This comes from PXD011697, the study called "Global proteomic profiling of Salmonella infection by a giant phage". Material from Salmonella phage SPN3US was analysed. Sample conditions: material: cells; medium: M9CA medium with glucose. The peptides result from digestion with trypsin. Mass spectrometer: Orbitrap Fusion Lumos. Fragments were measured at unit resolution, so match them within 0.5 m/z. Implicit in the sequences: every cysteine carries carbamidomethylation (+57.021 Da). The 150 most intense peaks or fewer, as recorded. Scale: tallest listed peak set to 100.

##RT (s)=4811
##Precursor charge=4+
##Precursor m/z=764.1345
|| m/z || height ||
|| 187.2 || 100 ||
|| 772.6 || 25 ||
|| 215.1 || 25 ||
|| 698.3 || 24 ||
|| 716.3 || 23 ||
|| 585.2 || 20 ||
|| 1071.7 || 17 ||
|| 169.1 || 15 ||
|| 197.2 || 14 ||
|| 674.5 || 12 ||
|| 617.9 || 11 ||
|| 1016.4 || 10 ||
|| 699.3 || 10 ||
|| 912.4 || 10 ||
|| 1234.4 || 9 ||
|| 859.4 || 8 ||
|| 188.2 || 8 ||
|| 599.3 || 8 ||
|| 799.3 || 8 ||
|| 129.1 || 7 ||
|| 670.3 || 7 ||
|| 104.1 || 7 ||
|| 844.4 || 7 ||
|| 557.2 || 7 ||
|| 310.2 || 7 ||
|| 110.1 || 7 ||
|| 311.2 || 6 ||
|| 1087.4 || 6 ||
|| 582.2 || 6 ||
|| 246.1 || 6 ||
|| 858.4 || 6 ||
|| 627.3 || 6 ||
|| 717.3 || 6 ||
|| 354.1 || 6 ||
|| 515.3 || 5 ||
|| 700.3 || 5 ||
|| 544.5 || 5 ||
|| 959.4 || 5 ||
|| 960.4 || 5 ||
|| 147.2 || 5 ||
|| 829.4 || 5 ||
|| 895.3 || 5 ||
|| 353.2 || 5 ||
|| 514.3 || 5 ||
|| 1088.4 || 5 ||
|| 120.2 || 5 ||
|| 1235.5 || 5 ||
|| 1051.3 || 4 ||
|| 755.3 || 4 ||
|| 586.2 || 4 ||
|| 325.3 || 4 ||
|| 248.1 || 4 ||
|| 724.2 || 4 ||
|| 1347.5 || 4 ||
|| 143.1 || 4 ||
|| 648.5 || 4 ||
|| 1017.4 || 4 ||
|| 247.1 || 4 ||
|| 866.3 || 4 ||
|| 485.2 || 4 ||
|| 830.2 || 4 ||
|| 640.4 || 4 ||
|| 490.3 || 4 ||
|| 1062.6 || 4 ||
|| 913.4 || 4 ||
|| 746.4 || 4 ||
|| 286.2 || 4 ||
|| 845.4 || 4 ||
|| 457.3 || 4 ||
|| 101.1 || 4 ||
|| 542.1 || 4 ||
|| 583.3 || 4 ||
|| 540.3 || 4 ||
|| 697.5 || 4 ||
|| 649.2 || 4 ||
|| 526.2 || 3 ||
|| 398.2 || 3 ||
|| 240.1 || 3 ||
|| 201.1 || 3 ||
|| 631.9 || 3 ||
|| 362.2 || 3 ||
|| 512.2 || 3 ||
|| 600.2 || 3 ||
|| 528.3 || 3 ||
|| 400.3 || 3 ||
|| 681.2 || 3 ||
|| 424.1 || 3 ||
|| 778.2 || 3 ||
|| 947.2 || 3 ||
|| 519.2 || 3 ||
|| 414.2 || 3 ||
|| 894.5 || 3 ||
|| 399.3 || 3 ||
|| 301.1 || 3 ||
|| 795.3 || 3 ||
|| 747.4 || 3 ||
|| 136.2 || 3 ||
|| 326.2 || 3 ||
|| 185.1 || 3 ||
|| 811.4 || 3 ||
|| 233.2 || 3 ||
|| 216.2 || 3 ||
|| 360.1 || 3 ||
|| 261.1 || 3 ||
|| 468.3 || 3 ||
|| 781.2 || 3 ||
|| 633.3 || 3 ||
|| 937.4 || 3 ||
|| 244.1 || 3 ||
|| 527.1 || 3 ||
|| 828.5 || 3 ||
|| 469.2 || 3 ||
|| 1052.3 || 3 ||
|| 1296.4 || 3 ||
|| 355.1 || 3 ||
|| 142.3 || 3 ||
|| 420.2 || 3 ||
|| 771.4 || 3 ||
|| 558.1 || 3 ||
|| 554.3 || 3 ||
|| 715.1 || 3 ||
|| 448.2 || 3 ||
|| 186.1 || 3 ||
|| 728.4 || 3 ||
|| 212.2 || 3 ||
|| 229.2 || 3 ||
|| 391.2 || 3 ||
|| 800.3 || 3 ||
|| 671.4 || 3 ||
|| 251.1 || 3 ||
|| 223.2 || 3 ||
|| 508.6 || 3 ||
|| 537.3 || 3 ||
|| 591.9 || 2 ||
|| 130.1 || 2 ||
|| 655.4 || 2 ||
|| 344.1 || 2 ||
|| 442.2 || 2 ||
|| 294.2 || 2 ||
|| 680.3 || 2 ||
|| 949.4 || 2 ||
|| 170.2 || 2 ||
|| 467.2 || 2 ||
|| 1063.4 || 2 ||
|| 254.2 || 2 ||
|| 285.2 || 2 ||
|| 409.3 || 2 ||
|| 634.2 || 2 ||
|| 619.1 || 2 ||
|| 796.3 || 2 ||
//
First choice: TLADNFHIPAANMNPVIFAGDKPEQNTK
Estimated confidence: 99%
Modifications: none | Calculated monoisotopic mass: 3052.5077 Da | Error: +0.4 ppm | Intensity explained: 43% | Cleavages seen: 14 of 27 | Neutral mass: 3052.509 Da
Explained peaks: 104.1 -> M immonium | 110.1 -> H immonium | 187.2 -> a2 | 197.2 -> b2-H2O | 215.1 -> b2 | 248.1 -> y2 | 286.2 -> b3 | 344.1 -> y3-H2O | 362.2 -> y3 | 617.9 -> y11 2+ | 674.5 -> y12 2+ | 698.3 -> y6-H2O | 716.3 -> y6 | 717.3 -> y6 iso1 | 772.6 -> y14 2+ | 799.3 -> b7 | 800.3 -> b7 iso1 | 844.4 -> y7 | 845.4 -> y7 iso1 | 912.4 -> b8 | 913.4 -> b8 iso1 | 959.4 -> y8 | 1016.4 -> y9 | 1017.4 -> y9 iso1 | 1071.7 -> y20 2+ | 1087.4 -> y10 | 1088.4 -> y10 iso1 | 1234.4 -> y11 | 1235.5 -> y11 iso1